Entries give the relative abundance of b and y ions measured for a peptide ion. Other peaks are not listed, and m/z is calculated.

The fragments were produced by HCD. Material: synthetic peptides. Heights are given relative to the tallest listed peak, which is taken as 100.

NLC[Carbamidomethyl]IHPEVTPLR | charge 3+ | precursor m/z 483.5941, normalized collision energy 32
175.119 15 y1
193.132 2 y3^2
228.134 8 b2
288.203 2 y2
385.256 19 y3
388.165 2 b3
406.237 27 y7^2
474.767 29 y8^2
486.303 13 y4
531.309 6 y9^2
585.372 20 y5
611.324 40 y10^2
667.866 10 y11^2
714.414 11 y6
811.467 100 y7
948.526 11 y8
1061.610 1 y9

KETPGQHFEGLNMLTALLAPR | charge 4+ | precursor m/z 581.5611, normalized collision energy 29
175.119 15 y1
272.172 13 y2
285.192 5 y5^2
343.209 50 y3
359.193 5 b3
371.235 3 y7^2
456.293 90 y4
463.230 3 b8^2
528.261 5 b14^3
556.262 33 b10^2
561.943 18 b15^3
569.377 52 y5
612.804 10 b11^2
640.414 35 y6
641.325 3 b6
669.826 100 b12^2
689.367 2 y19^3
735.346 87 b13^2
741.462 62 y7
778.384 5 b7
791.888 22 b14^2
842.412 7 b15^2
877.930 15 b16^2
934.472 5 b17^2

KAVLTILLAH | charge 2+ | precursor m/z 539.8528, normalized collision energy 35
156.077 100 y1
200.139 12 b2
227.114 45 y2
299.208 16 b3
340.198 19 y3
370.257 2 b7^2
412.292 13 b4
453.282 17 y4
513.340 6 b5
566.366 11 y5
626.424 9 b6
667.414 24 y6
739.508 12 b7
780.498 22 y7
852.592 8 b8
879.566 18 y8
923.629 10 b9
950.603 14 y9

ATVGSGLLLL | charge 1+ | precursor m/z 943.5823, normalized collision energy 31
132.102 11 y1
173.092 9 b2
245.186 22 y2
329.182 29 b4
358.270 7 y3
416.214 7 b5
473.235 40 b6
586.320 100 b7
699.404 67 b8
812.488 20 b9

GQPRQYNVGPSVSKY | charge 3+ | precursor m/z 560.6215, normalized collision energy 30
182.081 6 y1
186.087 44 b2
310.176 12 y2
340.684 37 y6^2
369.195 12 y7^2
397.208 22 y3
418.729 1 y8^2
422.707 13 b7^2
472.241 10 b8^2
496.277 10 y4
500.752 3 b9^2
549.278 2 b10^2
567.300 4 b5
583.309 15 y5
680.361 45 y6
730.363 12 b6
737.383 55 y7
747.889 100 y13^2
836.451 9 y8
844.406 25 b7
943.474 12 b8
950.494 3 y9
1000.496 13 b9